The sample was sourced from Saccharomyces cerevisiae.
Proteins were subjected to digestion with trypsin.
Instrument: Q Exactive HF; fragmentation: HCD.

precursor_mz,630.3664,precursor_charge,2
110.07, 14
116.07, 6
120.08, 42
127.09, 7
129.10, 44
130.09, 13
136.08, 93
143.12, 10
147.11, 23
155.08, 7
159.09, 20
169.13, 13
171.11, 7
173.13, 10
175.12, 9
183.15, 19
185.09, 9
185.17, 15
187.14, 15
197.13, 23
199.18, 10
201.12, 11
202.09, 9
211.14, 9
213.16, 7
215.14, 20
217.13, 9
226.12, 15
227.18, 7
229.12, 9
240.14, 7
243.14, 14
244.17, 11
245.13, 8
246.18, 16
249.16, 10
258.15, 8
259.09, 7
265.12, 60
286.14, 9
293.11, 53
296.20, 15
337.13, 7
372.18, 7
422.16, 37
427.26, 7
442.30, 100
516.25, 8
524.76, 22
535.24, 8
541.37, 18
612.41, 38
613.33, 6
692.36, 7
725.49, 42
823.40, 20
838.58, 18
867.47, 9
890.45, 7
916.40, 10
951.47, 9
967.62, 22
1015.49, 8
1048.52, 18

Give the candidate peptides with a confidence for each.
* YEELLAVPVVK, 99%

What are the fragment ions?
129.10 y1-18 | 130.09 y1-17 | 136.08 Imm-Y | 143.12 int AV-28 | 147.11 y1 | 169.13 int VP-28 | 171.11 int AV | 197.13 int VP | 199.18 int LL-28 | 215.14 int EL-28 | 227.18 int LL | 243.14 int EL | 246.18 y2 | 259.09 int EE | 265.12 a2 | 293.11 b2 | 296.20 int VPV | 372.18 int EEL | 422.16 b3 | 427.26 int ELLA | 442.30 y4 | 535.24 b4 | 541.37 y5 | 612.41 y6 | 725.49 y7 | 838.58 y8 | 967.62 y9